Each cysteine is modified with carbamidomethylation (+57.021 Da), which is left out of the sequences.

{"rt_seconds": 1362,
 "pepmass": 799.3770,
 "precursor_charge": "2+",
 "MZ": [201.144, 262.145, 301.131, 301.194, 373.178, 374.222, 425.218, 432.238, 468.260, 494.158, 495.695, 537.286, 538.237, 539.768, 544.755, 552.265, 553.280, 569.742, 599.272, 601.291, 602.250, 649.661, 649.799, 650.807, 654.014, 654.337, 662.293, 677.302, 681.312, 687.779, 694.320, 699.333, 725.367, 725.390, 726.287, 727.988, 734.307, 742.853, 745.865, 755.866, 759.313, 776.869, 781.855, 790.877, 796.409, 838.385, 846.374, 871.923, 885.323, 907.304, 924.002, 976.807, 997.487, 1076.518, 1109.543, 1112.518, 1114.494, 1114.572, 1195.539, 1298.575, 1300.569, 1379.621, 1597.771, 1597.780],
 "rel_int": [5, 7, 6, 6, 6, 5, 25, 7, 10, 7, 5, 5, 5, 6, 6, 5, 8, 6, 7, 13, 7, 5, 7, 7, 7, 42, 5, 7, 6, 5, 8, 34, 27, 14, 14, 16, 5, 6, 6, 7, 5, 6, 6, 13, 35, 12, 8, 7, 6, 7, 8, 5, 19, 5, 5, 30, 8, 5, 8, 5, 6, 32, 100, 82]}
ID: SIVGEDNSAATQYSR [99%]
Modifications: none
Precursor error: +0.9 ppm
Intensity explained: 50%
Backbone bonds with an ion: 10 of 14
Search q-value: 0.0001
Observed mass: 1596.739 Da
Order not fixed by the main ion series: G4-E5, N7-S8, Y13-R15
Fragment annotation: 425.22 y3; 468.26 b5-H2O; 553.28 y4; 601.29 b6; 649.80 y12++; 654.34 y5; 699.33 y13++; 725.37 y6; 755.87 y14++; 790.88 p-NH3++; 796.41 y7; 997.49 y9; 1112.52 y10; 1298.58 y12; 1379.62 y13-H2O; 1597.77 p

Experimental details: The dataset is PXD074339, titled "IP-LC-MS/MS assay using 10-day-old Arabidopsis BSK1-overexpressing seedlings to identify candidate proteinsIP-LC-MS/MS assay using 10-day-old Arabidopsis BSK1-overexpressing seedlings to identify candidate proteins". The sample derives from Arabidopsis thaliana. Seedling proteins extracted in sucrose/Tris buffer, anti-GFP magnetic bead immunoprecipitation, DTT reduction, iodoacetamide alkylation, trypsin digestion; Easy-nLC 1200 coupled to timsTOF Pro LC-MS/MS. The sample: material: seedlings; time: 10 days; extract: anti-GFP immunoprecipitation. Digested with trypsin. Acquired on timsTOF Pro with CID.